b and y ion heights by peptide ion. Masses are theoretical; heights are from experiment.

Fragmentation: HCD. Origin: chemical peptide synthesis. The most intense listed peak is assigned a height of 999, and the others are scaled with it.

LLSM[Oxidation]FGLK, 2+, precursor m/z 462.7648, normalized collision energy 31
147.113 66 y1
227.175 161 b2
260.197 33 y2
314.207 8 b3
317.218 96 y3
349.681 14 y6 2+
406.223 29 y7 2+
464.287 149 y4
611.322 55 y5
665.333 9 b6
698.354 999 y6
811.438 282 y7

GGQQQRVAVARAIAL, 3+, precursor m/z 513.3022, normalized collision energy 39
115.050 471 b2
132.102 595 y1
203.139 309 y2
243.109 242 b3
328.167 69 b6 2+
371.167 40 b4
413.220 160 b8 2+
499.226 30 b5
520.340 280 y10 2+
543.361 77 y5
576.323 365 b11 2+
584.370 580 y11 2+
611.842 208 b12 2+
614.398 532 y6
648.399 999 y12 2+
655.327 156 b6
668.384 183 b13 2+
703.902 353 b14 2+
712.428 213 y13 2+
713.467 708 y7
754.395 36 b7
784.504 637 y8
825.433 82 b8
883.572 209 y9
995.538 25 b10

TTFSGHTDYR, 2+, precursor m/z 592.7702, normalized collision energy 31
175.119 70 y1
203.103 173 b2
338.182 999 y2
346.162 31 y5 2+
374.672 84 y6 2+
418.188 118 y7 2+
453.209 27 y3
491.723 307 y8 2+
542.246 37 y9 2+
554.257 123 y4
631.283 28 b6
691.316 119 y5
748.337 288 y6
835.369 370 y7
847.358 175 b8
982.438 293 y8

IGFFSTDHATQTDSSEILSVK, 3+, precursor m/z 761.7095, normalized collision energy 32
147.113 471 y1
171.113 661 b2
246.181 361 y2
318.181 665 b3
333.213 773 y3
446.297 596 y4
559.381 411 y5
603.283 41 b11 2+
688.424 202 y6
711.320 73 b13 2+
758.386 315 y14 2+
775.456 280 y7
798.352 69 b15 2+
815.900 99 y15 2+
862.488 624 y8
862.874 65 b16 2+
866.423 172 y16 2+
909.939 715 y17 2+
976.452 56 b9
977.515 411 y9
983.474 737 y18 2+
1057.008 350 y19 2+
1077.500 337 b10
1078.563 616 y10
1085.519 999 y20 2+
1205.559 54 b11
1206.621 214 y11
1307.669 443 y12
1378.706 304 y13
1515.765 99 y14
1724.740 67 b16

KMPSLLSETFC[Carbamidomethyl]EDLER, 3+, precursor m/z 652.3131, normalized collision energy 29
175.119 256 y1
260.143 71 b2
304.162 101 y2
411.177 163 y6 2+
417.246 173 y3
484.711 133 y7 2+
532.273 306 y4
535.235 43 y8 2+
557.312 185 b5
661.315 589 y5
670.396 180 b6
757.428 114 b7
821.346 999 y6
886.470 196 b8
968.414 365 y7
987.518 175 b9
1069.462 211 y8
1285.536 66 y10

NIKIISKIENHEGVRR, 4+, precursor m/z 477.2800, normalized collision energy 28
175.119 103 y1
228.134 100 b2
244.159 120 y4 2+
308.680 20 y5 2+
331.220 9 y2
332.837 12 y8 3+
356.229 18 b3
370.532 158 y9 3+
377.209 29 y6 2+
399.266 13 b7 2+
413.230 54 y10 3+
430.922 9 b11 3+
434.231 144 y7 2+
442.241 103 y11 3+
455.808 28 b8 2+
469.313 62 b4
473.937 16 b12 3+
479.936 216 y12 3+
487.310 32 y4
498.752 487 y8 2+
517.630 319 y13 3+
555.294 523 y9 2+
560.329 999 y14 3+
578.000 45 b15 3+
582.397 42 b5
598.023 110 y15 3+
616.353 13 y5
619.342 101 y10 2+
662.858 251 y11 2+
669.429 21 b6
710.401 19 b12 2+
719.400 228 y12 2+
775.942 93 y13 2+
797.524 31 b7